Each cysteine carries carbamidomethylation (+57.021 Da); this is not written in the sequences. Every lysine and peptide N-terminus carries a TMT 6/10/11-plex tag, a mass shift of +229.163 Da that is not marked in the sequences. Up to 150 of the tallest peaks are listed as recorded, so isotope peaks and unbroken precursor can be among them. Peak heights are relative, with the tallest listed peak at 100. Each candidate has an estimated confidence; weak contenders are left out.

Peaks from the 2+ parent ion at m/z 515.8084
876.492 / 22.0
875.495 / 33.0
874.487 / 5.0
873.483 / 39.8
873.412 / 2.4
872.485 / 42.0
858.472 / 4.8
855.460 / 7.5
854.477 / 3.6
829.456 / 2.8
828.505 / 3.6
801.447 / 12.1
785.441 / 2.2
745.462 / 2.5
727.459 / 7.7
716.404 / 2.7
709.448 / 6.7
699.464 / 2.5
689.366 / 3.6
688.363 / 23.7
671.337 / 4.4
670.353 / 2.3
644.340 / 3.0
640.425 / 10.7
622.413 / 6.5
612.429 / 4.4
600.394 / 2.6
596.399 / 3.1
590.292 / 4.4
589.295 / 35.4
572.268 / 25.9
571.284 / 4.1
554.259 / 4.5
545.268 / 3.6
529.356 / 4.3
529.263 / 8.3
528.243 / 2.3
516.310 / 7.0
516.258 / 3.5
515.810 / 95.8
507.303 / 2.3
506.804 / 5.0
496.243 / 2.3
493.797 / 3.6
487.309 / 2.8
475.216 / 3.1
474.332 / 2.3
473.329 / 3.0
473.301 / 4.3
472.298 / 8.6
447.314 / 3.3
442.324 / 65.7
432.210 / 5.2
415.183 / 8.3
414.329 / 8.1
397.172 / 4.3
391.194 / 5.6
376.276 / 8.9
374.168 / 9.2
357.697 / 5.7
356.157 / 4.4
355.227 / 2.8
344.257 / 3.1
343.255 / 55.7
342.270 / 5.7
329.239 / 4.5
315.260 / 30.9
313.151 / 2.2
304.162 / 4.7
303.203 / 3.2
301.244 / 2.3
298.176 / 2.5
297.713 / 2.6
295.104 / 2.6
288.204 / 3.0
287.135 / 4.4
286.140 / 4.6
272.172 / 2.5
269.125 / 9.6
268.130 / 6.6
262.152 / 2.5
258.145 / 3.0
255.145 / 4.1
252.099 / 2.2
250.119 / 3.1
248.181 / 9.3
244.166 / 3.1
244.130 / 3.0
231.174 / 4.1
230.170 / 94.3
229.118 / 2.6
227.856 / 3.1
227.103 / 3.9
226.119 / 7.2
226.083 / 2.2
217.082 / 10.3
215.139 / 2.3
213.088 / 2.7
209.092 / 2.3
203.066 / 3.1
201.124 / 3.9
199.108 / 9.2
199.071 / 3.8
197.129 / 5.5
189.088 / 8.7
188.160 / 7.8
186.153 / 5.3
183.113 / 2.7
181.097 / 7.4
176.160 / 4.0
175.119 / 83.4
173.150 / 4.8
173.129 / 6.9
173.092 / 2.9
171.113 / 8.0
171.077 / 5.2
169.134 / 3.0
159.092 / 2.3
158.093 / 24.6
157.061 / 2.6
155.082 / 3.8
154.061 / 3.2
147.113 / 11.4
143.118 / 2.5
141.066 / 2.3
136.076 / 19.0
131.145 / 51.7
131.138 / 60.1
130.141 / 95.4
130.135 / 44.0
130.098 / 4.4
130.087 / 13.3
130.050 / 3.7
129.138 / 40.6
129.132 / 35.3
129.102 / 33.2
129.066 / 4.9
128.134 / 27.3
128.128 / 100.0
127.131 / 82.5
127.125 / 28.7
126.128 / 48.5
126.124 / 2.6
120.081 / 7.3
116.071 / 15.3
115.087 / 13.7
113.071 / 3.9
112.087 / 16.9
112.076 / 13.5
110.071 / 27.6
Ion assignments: 175.119 y1+ +R | 304.162 y2+ +E | 391.194 y3+ +S | 589.295 y5+ +PT | 688.363 y6+ +V | 343.255 b1+ +I | 442.324 b2+ +V | 640.425 b4+ +PT | 727.459 b5+ +S | 158.093 y1-NH3+ | 287.135 y2-NH3+ | 374.168 y3-NH3+ | 475.216 y4-NH3+ | 571.284 y5-H2O+ | 572.268 y5-NH3+ | 670.353 y6-H2O+ | 671.337 y6-NH3+ | 622.413 b4-H2O+ | 709.448 b5-H2O+ | 315.260 a1+ | 414.329 a2+ | 612.429 a4+ | 699.464 a5+ | 506.804 parent-H2O++ | 515.810 parent++ | 169.134 int VP-CO | 171.077 int TS-H2O | 171.113 int PT-CO | 181.097 int PT-H2O | 189.088 int TS | 197.129 int VP | 199.071 int SE-H2O | 199.108 int PT | 217.082 int SE | 268.130 int PTS-H2O | 286.140 int PTS | 298.176 int VPT | 415.183 int PTSE | 112.087 immonium R-NH3 | 230.170 cleaved tag | 126.124 reporter ion | 126.128 reporter ion | 127.125 reporter ion | 127.131 reporter ion | 128.128 reporter ion | 128.134 reporter ion | 129.132 reporter ion | 129.138 reporter ion | 130.135 reporter ion | 130.141 reporter ion | 131.138 reporter ion | 131.145 reporter ion | 231.174 cleaved tag M+1 | 344.257 b1+ M+1 | 507.303 parent-H2O++ M+1 | 516.310 parent++ M+1 | 689.366 y6+ M+1
Top candidate: IVPTSER (95%)
Modifications: only the fixed ones; Elemental formula: C42[13C]4H80N11[15N]O14; Calculated monoisotopic mass: 1029.6021 Da; Precursor mass error: +0.1 ppm; Backbone bonds with an ion: 5 of 6; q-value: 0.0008; Residues the ladder does not order: P3-T4

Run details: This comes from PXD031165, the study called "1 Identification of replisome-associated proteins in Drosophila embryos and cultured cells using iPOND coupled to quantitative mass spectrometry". Organism(s): Drosophila melanogaster. Sample conditions: extract: iPOND streptavidin pull-down of EdU-labelled nascent chromatin; multiplexed conditions: EdU pulse and thymidine chase replicates. Protein cleavage by trypsin. Fragmentation type: HCD.